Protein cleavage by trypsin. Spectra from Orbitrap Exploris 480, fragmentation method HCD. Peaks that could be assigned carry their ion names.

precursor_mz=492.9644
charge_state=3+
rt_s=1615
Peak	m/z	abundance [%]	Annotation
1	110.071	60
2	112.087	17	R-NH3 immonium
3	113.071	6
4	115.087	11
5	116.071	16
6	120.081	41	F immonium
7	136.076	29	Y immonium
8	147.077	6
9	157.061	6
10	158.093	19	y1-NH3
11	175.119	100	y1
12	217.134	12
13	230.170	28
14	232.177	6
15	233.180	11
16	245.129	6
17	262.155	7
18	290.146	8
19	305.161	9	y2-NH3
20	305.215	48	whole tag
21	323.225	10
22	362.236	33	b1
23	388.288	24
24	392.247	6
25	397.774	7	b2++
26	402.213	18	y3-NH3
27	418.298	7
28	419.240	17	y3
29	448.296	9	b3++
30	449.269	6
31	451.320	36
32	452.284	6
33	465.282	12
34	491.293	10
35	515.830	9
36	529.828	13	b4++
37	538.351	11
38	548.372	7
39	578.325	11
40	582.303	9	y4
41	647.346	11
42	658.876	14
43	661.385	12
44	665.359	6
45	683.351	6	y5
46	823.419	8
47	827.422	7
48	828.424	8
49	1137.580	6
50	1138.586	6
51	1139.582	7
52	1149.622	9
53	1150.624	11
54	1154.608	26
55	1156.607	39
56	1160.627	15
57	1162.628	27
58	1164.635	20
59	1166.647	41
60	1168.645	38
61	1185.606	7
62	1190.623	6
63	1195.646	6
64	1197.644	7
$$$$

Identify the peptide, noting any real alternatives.
(tmtpro)-GK(tmtpro)TYPFR
Posterior probability: 99%
Alternative assignments: -